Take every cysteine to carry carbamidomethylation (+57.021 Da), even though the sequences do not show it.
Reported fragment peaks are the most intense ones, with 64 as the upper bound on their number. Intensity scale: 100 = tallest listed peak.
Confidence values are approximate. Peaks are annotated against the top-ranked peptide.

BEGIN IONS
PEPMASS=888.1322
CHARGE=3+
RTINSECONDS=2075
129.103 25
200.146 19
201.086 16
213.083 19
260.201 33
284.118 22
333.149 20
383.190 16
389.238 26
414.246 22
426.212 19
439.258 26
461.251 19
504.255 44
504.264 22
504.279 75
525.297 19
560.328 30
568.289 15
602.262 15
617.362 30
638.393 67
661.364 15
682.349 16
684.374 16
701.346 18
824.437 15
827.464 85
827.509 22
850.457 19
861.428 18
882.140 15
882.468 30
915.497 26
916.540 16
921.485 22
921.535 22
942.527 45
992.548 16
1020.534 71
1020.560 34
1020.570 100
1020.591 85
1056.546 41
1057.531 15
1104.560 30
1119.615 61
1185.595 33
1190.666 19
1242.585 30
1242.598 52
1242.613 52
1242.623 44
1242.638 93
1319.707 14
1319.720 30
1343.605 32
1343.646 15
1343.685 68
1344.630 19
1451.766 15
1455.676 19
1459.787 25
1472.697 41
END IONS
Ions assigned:
260.201 y2 +LK
389.238 y3 +E
504.264 y4 +D
617.362 y5 +I
414.246 y7(2+) +PL
942.527 y8 +D
1056.546 y9 +N
1185.595 y10 +E
1242.623 y11 +G
1343.685 y12 +T
1472.697 y13 +E
525.297 b5
638.393 b6 +I
850.457 b8 +PD
461.251 b9(2+) +A
1020.570 b10 +V
560.328 b11(2+) +V
1190.666 b12 +A
1319.720 b13 +E
129.103 y1-H2O
1455.676 y13-NH3
1459.787 b15-H2O
882.140 prec-H2O(3+)
882.468 prec-NH3(3+)
383.190 int(PDAV)
Putative peptide: AKPLDIPDAVVAETGENDPLIDELK, probability 0.99
Chemical formula: C117H192N28O42; Monoisotopic mass: 2661.3749 Da

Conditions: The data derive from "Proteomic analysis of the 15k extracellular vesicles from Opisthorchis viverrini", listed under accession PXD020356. Taxonomy: Opisthorchis viverrini. The study characterises the proteome of the larger extracellular vesicles (microvesicles pelleting at 15,000 g) released by the liver fluke Opisthorchis viverrini. Vesicles were split into surface-exposed peptides, luminal cargo and membrane-associated proteins, and each fraction was analysed by LC-MS/MS. Experimental condition: material: extracellular vesicles pelleting at 15,000 g (microvesicles); extract: EV cargo (luminal) proteins. Cleaved with trypsin. The mass spectrometer was TripleTOF 6600.